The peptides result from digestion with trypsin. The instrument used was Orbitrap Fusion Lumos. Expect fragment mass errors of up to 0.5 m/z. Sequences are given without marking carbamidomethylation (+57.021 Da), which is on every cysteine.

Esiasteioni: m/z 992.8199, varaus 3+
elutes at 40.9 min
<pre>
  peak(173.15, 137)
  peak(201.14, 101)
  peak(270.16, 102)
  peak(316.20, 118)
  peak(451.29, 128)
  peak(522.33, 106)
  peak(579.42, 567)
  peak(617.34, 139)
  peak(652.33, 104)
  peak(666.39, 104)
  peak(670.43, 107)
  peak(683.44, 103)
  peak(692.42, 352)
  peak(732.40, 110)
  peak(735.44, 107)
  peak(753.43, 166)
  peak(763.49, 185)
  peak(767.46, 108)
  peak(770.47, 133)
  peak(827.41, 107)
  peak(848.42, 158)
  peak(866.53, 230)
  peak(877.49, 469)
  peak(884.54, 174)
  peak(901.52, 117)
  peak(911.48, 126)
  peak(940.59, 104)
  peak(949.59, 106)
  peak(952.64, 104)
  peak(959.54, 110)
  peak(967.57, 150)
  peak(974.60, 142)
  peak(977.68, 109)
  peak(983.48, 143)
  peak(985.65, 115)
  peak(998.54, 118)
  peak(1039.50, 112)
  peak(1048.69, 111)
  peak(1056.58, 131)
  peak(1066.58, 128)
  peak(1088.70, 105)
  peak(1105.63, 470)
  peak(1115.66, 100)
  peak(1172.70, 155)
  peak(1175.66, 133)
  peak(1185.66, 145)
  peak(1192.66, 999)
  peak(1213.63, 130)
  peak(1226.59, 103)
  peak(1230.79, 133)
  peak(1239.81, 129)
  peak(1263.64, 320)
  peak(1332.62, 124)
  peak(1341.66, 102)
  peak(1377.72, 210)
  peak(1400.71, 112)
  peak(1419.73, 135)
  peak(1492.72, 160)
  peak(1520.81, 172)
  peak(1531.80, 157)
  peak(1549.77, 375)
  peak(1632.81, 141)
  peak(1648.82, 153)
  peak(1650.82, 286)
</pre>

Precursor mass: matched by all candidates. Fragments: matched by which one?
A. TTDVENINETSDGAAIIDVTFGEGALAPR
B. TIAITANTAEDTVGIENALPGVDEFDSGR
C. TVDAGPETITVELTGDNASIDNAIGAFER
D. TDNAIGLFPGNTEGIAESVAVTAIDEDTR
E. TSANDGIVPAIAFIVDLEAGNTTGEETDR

Answer: C
Totals of matched b and y ions: 1 for A, 1 for B, 19 for C, 0 for D and 1 for E.

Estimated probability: 0.99
Assigned peaks: 173.15 [a2], 201.14 [b2], 316.20 [b3], 451.29 [y3], 522.33 [y4], 579.42 [y5], 652.33 [b7-H2O], 670.43 [b7], 692.42 [y6], 753.43 [b8-H2O], 763.49 [y7], 848.42 [b17-H2O++], 866.53 [b9-H2O], 877.49 [y8], 884.54 [b9], 967.57 [b10-H2O], 974.60 [y9-H2O], 985.65 [b10], 1056.58 [a11], 1066.58 [b11-H2O], 1105.63 [y10], 1175.66 [y11-NH3], 1185.66 [a12], 1192.66 [y11], 1213.63 [b12], 1263.64 [y12], 1377.72 [y13], 1492.72 [y14], 1531.80 [y15-H2O], 1549.77 [y15], 1632.81 [y16-H2O], 1650.82 [y16]